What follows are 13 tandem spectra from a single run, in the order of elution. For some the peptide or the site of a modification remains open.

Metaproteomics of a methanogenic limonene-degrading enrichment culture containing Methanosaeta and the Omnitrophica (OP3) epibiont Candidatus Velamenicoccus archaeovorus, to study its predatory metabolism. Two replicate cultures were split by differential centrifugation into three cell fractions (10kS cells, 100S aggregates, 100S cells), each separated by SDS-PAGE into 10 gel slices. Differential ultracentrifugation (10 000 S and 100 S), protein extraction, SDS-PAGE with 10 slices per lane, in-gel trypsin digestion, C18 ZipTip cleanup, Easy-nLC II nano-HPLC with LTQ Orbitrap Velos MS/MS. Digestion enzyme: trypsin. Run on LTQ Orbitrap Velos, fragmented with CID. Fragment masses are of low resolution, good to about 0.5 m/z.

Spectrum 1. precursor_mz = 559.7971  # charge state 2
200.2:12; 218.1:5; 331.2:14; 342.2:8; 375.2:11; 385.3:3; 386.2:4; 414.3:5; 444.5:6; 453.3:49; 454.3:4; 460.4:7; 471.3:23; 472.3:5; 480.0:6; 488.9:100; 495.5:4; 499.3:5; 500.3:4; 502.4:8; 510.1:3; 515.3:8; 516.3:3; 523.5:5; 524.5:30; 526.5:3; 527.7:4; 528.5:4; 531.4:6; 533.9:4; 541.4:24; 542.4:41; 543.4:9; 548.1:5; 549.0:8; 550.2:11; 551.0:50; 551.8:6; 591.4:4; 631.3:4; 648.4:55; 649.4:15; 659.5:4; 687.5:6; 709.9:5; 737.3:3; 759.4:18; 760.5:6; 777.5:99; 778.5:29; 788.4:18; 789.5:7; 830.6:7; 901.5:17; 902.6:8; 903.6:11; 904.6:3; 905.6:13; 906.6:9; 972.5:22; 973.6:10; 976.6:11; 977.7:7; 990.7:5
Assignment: AAAKEGMELAK
Certainty: 99%
Assigned peaks:
- y(9)++, 488.9
- y(7), 777.5
- y(6), 648.4
- prec-H2O++, 551.0
- y(8)++ or b(5)-H2O, 453.3
- y(10)++, 524.5
- y(7) isotope, 778.5
- b(5), 471.3
- b(10), 972.5
- b(8), 788.4
- y(7)-H2O, 759.4
- b(9), 901.5
- y(6) isotope, 649.4
- y(3), 331.2
- y(8), 905.6
- y(2)-H2O, 200.2
- y(9), 976.6
- b(10) isotope, 973.6
- y(8) isotope, 906.6
- y(10)-H2O++, 515.3
- b(4), 342.2
- b(9) isotope, 902.6
- y(4), 460.4
- b(8) isotope, 789.5
- y(9) isotope, 977.7
- y(2), 218.1
- b(5) isotope, 472.3
- y(5), 591.4
- b(7), 659.5

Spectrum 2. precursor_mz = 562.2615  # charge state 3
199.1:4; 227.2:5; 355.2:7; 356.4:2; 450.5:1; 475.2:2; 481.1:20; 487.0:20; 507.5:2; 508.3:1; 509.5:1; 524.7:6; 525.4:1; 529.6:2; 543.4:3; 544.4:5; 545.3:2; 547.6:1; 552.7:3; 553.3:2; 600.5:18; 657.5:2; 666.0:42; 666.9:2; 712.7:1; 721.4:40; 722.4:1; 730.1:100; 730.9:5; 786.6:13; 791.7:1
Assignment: ILQMADNTGANDEHR
Certainty: 90%
Assigned peaks:
- y(13)++, 730.1
- y(12)++, 666.0
- y(13)+++, 487.0
- y(13)-H2O+++, 481.1
- y(11)++, 600.5
- y(14)++, 786.6
- b(3), 355.2
- y(14)+++, 524.7
- b(2), 227.2
- a(2), 199.1
- y(9)++, 507.5
- b(3) isotope, 356.4

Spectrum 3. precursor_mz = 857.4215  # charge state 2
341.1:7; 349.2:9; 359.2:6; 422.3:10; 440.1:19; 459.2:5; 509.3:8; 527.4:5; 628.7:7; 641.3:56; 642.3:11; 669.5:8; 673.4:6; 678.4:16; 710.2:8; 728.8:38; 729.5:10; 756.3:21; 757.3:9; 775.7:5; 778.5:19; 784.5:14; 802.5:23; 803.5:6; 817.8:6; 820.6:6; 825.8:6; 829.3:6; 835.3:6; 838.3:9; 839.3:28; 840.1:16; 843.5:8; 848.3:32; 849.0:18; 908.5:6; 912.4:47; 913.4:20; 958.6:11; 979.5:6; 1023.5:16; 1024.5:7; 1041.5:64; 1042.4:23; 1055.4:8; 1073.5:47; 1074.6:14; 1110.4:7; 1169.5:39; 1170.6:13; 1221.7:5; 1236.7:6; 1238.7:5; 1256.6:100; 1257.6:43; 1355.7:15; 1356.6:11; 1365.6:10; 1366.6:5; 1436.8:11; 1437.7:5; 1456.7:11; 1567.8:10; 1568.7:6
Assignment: GTVTVSKEGVDYEAMK
Certainty: 99%
Assigned peaks:
- y(11), 1256.6
- y(9), 1041.5
- y(5), 641.3
- y(8), 912.4
- b(11), 1073.5
- y(11) isotope, 1257.6
- y(10), 1169.5
- y(13)++, 728.8
- prec-H2O++, 848.3
- y(9) isotope, 1042.4
- b(8), 802.5
- y(6), 756.3
- y(8) isotope, 913.4
- y(14)++, 778.5
- b(5)-H2O, 440.1
- y(12)++, 678.4
- y(9)-H2O, 1023.5
- y(12), 1355.7
- b(8)-H2O or b(15)++, 784.5
- b(11) isotope, 1074.6
- y(10) isotope, 1170.6
- y(13), 1456.7
- y(12) isotope, 1356.6
- b(14), 1436.8
- y(5) isotope, 642.3
- b(10), 958.6
- b(13), 1365.6
- b(15), 1567.8
- y(3), 349.2
- y(7)-NH3, 838.3
- y(6) isotope, 757.3
- y(11)++, 628.7
- b(4)-H2O, 341.1
- b(8) isotope, 803.5
- b(4), 359.2
- b(7), 673.4
- b(12), 1236.7
- b(15) isotope, 1568.7
- b(13) isotope, 1366.6
- b(6)-H2O, 527.4
- b(14) isotope, 1437.7

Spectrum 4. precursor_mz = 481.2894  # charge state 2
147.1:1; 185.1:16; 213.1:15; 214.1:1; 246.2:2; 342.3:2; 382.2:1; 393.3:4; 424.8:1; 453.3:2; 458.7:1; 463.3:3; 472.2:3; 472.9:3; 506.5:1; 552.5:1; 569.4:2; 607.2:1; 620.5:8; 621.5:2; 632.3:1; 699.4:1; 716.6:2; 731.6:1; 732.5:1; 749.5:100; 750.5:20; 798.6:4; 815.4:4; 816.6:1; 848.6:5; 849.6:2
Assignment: LVENLFVK
Certainty: 99%
Assigned peaks:
- y(6), 749.5
- y(6) isotope, 750.5
- a(2), 185.1
- b(2), 213.1
- y(5), 620.5
- y(7), 848.6
- b(7), 815.4
- b(7)-NH3, 798.6
- y(3), 393.3
- prec-H2O++, 472.2
- y(7) isotope, 849.6
- y(5) isotope, 621.5
- b(7) isotope, 816.6

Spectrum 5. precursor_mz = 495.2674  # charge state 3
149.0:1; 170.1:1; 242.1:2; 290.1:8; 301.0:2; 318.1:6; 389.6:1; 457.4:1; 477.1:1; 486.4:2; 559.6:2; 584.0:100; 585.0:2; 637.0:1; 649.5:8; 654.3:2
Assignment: WMPANIWKPNVK
Certainty: 90%
Assigned peaks:
- y(10)++, 584.0
- y(11)++, 649.5
- a(2), 290.1
- b(2), 318.1
- b(4), 486.4

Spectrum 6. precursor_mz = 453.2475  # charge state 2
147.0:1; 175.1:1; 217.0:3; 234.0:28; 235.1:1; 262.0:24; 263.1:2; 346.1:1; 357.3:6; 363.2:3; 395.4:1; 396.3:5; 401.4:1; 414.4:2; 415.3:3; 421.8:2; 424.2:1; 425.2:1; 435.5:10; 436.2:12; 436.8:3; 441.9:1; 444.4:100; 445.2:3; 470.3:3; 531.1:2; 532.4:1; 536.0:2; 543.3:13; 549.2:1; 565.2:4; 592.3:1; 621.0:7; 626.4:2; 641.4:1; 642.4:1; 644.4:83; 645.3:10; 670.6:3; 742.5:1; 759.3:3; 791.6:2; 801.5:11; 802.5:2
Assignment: NFTWPLK
Certainty: 98%
Assigned peaks:
- prec-H2O++, 444.4
- y(5), 644.4
- a(2), 234.0
- b(2), 262.0
- y(4), 543.3
- y(5) isotope, 645.3
- y(3), 357.3
- y(6)++, 396.3
- b(3), 363.2
- b(6), 759.3
- b(4)-H2O, 531.1
- y(6), 791.6

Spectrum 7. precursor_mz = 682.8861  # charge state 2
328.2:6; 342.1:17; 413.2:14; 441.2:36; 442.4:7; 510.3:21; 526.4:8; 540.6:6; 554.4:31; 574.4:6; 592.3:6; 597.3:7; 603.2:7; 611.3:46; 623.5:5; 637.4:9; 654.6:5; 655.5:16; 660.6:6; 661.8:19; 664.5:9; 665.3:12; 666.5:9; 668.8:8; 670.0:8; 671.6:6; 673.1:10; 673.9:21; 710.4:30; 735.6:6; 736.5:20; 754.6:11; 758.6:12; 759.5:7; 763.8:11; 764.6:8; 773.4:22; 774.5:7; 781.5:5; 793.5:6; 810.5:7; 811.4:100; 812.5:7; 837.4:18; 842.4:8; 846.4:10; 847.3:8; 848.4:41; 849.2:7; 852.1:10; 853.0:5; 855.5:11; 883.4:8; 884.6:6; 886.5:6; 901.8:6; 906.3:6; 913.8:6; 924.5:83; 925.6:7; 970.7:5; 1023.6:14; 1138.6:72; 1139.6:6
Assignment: LIDVITVTDFTK
Certainty: 99%
Assigned peaks:
- y(7), 811.4
- y(8), 924.5
- y(10), 1138.6
- y(5), 611.3
- b(4), 441.2
- b(5), 554.4
- y(6), 710.4
- y(4), 510.3
- prec-H2O++, 673.9
- b(7)-H2O, 736.5
- b(3), 342.1
- b(6), 655.5
- a(4), 413.2
- y(9), 1023.6
- b(7), 754.6
- b(8), 855.5
- b(6)-H2O, 637.4
- a(5), 526.4
- b(4) isotope, 442.4
- y(7) isotope, 812.5
- y(8) isotope, 925.6
- y(7)-H2O, 793.5
- y(10) isotope, 1139.6
- b(9), 970.7

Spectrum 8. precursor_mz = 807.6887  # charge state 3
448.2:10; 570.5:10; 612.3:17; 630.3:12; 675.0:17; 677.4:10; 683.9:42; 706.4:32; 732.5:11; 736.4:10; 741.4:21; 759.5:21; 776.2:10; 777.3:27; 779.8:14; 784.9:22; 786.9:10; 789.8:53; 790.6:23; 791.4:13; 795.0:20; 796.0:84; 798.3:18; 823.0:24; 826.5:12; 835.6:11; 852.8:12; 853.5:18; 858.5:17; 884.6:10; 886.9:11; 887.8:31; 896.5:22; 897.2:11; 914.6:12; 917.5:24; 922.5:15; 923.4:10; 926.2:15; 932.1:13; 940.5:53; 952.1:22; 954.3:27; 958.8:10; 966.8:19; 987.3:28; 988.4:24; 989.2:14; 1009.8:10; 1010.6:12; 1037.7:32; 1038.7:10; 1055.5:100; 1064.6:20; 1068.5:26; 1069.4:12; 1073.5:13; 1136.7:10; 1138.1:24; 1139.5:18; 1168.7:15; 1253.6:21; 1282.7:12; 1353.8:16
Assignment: EAWNEFYQANLDSFEETAEK
Certainty: 99%
Assigned peaks:
- y(9), 1055.5
- y(8), 940.5
- b(11)++, 683.9
- y(6), 706.4
- b(8), 1068.5
- y(14)++, 823.0
- b(13)++, 784.9
- y(15)++, 896.5
- y(13)++ or b(12)++, 741.4
- b(10), 1253.6
- b(18)-H2O++, 1064.6
- y(7), 853.5
- b(9), 1139.5
- b(14)++, 858.5
- b(5)-H2O, 612.3
- b(11)-H2O++, 675.0
- y(12), 1353.8
- y(8)-H2O or b(7)-H2O, 922.5
- y(10), 1168.7
- b(18)++, 1073.5
- b(5), 630.3
- y(11), 1282.7
- b(8) isotope, 1069.4
- b(12)-H2O++ or y(13)-H2O++, 732.5
- y(12)++, 677.4
- y(4), 448.2

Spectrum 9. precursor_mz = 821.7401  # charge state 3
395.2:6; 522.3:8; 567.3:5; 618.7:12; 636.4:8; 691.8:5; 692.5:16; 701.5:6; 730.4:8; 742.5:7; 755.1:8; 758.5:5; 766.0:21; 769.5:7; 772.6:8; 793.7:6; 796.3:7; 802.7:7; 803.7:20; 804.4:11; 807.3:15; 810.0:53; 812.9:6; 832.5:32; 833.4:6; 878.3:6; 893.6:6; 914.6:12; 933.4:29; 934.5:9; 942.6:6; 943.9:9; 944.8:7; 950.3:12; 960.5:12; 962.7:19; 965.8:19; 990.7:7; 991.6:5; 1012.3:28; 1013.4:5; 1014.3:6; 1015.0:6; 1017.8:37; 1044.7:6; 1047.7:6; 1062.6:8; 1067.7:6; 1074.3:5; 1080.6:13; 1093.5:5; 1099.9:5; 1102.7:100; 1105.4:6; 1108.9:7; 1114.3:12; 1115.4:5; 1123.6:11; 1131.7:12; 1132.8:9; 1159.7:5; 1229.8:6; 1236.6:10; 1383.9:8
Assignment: FAGFVDTTQVGLFFTPVDEGSTK
Certainty: 90%
Assigned peaks:
- y(8), 832.5
- y(9), 933.4
- b(14)++, 766.0
- y(18)-H2O++, 962.7
- b(13)++, 692.5
- b(15)-H2O++, 807.3
- y(10), 1080.6
- b(12)++, 618.7
- b(9)-NH3, 950.3
- b(17)++, 914.6
- b(11), 1123.6
- b(12), 1236.6
- y(9) isotope, 934.5
- b(5), 522.3
- y(10)-H2O, 1062.6
- y(6), 636.4
- a(4), 395.2
- y(15)++, 812.9
- y(8) isotope, 833.4

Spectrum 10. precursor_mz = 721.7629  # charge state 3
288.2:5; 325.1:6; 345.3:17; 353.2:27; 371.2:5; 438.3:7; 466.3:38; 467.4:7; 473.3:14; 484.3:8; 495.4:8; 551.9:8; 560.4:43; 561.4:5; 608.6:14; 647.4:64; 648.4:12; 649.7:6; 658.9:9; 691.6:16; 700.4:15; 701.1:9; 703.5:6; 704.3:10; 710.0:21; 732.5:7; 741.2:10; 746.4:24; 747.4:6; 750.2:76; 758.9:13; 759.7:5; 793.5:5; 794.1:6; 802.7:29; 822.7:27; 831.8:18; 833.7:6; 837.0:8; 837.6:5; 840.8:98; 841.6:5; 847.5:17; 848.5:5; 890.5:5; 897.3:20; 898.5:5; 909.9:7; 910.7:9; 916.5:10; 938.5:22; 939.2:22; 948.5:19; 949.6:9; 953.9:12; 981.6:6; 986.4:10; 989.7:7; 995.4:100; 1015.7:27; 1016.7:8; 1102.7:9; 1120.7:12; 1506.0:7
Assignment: EQILPLPVVLITTVSSQGIR
Certainty: 99%
Assigned peaks:
- b(19)++, 995.4
- y(16)++, 840.8
- b(14)-H2O++, 750.2
- y(6), 647.4
- y(5), 560.4
- b(4)-H2O, 466.3
- b(15)++, 802.7
- b(3)-H2O, 353.2
- y(7), 746.4
- b(18)++, 938.5
- y(17)++, 897.3
- y(9), 948.5
- y(8), 847.5
- y(3), 345.3
- b(13)-H2O++, 700.4
- y(4), 473.3
- b(11)++, 608.6
- b(14)++, 758.9
- y(6) isotope, 648.4
- y(18)++, 953.9
- b(19)-H2O++, 986.4
- b(12)++, 658.9
- b(10), 1102.7
- y(9) isotope, 949.6
- b(4), 484.3
- b(9)++, 495.4
- b(16)-H2O++, 837.0
- b(10)++, 551.9
- b(9), 989.7
- y(7) isotope, 747.4
- b(15)-H2O++, 793.5
- b(3), 371.2
- y(5) isotope, 561.4
- y(2), 288.2
- b(8), 890.5
- y(8) isotope, 848.5

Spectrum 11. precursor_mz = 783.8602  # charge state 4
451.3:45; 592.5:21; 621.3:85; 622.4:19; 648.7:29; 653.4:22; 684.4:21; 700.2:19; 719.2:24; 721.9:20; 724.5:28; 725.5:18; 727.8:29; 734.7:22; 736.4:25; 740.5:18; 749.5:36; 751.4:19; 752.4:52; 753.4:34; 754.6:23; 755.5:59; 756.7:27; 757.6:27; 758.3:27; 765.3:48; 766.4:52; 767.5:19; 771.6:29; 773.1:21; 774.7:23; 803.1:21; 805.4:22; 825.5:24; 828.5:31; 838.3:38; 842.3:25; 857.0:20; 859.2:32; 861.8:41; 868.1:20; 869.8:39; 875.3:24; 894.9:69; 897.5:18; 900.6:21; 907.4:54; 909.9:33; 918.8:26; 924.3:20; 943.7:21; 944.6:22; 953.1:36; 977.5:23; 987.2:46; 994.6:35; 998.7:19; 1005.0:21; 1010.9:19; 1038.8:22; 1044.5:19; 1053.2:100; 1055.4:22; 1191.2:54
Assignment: NAMNAAALASIYEQIGEMEMGNAMGIFER
Certainty: 90%
Assigned peaks:
- y(18)++, 1053.2
- y(5), 621.3
- b(23)++, 1191.2
- y(16)++, 907.4
- y(6), 752.4
- y(3), 451.3
- y(9), 994.6
- b(9), 828.5
- y(9)-NH3, 977.5
- y(7)-H2O, 805.4
- y(5) isotope, 622.4
- b(10)-H2O, 897.5

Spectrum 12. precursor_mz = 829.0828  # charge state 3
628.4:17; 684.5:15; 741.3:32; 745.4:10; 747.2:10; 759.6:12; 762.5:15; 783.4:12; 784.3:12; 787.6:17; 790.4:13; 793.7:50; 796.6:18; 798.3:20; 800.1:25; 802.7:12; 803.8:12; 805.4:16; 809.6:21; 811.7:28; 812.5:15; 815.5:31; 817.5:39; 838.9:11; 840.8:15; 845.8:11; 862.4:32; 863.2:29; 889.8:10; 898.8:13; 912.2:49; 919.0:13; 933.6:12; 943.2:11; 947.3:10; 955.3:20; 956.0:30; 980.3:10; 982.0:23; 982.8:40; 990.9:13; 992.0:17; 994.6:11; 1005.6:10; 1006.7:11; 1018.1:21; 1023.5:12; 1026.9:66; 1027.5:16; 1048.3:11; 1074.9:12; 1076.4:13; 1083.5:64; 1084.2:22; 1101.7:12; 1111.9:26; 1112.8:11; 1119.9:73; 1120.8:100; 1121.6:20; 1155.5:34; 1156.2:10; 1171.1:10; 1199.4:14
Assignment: EQGVAVSEPEEVLLNEVSAALGSSA
Certainty: 60%
Assigned peaks:
- b(20)++, 1026.9
- b(21)++, 1083.5
- b(17)++, 912.2
- b(11), 1155.5
- b(16)++, 862.4
- b(14)++, 741.3
- b(13)++, 684.5
- y(9), 762.5
- y(11), 1005.6

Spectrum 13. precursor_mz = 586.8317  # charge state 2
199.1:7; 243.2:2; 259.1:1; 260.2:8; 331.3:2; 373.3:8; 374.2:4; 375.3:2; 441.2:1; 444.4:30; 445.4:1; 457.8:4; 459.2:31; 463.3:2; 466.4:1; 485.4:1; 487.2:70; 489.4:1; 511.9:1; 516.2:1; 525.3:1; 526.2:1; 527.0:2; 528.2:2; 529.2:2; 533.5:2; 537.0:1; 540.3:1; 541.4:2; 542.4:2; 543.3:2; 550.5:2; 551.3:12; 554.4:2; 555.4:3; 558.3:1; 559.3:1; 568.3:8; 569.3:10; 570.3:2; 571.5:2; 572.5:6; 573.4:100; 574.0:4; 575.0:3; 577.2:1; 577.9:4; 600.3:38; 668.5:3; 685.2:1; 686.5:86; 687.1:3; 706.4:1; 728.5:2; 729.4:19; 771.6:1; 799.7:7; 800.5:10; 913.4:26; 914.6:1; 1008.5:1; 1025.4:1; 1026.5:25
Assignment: (pyro)-QFDLLEAILK
Certainty: 99%
Assigned peaks:
- y(5), 573.4
- y(6), 686.5
- b(4), 487.2
- b(5), 600.3
- a(4), 459.2
- y(4), 444.4
- b(8), 913.4
- b(9), 1026.5
- b(6), 729.4
- b(7), 800.5
- y(2), 260.2
- y(3), 373.3
- y(7), 799.7
- b(3), 374.2
- y(8)++, 457.8
- prec-H2O++, 577.9
- y(5)-H2O, 555.4
- y(6)-H2O, 668.5
- y(4) isotope, 445.4